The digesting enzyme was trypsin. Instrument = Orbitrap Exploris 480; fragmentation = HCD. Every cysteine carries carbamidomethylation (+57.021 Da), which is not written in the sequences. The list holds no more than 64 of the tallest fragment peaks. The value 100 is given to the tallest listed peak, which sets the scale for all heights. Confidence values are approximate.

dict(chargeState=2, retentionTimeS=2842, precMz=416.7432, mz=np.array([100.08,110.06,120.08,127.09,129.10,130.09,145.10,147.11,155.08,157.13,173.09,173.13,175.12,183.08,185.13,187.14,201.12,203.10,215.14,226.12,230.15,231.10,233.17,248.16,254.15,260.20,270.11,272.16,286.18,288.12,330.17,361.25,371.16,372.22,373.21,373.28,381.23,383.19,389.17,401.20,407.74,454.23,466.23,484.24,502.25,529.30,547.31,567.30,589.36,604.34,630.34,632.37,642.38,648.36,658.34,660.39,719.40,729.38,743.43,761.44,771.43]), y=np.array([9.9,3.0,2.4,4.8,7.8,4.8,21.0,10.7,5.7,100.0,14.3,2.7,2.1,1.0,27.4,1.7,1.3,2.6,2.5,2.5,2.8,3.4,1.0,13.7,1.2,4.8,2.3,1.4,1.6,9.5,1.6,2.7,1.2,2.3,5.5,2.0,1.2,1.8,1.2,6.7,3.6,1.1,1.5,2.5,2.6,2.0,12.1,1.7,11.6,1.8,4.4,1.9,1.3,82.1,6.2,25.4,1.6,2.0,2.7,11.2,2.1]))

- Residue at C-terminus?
  The residue is lysine (K).

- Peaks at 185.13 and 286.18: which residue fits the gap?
  The difference is 101.05, which corresponds to threonine (T), residue mass 101.05.

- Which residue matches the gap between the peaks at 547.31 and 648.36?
  Gap: 101.05 | Match: threonine (T) | Residue mass: 101.05

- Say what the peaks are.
  147.11 is y1, 248.16 is y2, 361.25 is y3, 547.31 is y5, 648.36 is y6, 761.44 is y7, 381.23 is y7++, 185.13 is b2, 286.18 is b3, 129.10 is y1-H2O, 130.09 is y1-NH3, 230.15 is y2-H2O, 201.12 is y4-NH3++, 529.30 is y5-H2O, 630.34 is y6-H2O, 743.43 is y7-H2O, 372.22 is y7-H2O++, 454.23 is b5-H2O, 157.13 is a2, 407.74 is precursor-H2O++, 187.14 is internal-LT-CO, 203.10 is internal-TE-CO, 215.14 is internal-LT, 231.10 is internal-TE, 254.15 is internal-GLT-H2O, 270.11 is internal-TEG-H2O, 272.16 is internal-GLT, 288.12 is internal-TEG, 401.20 is internal-LTEG

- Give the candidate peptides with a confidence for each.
  - ALTEGLTK - almost certain, 98%

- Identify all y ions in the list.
  y1, y2, y3, y5, y6 and y7.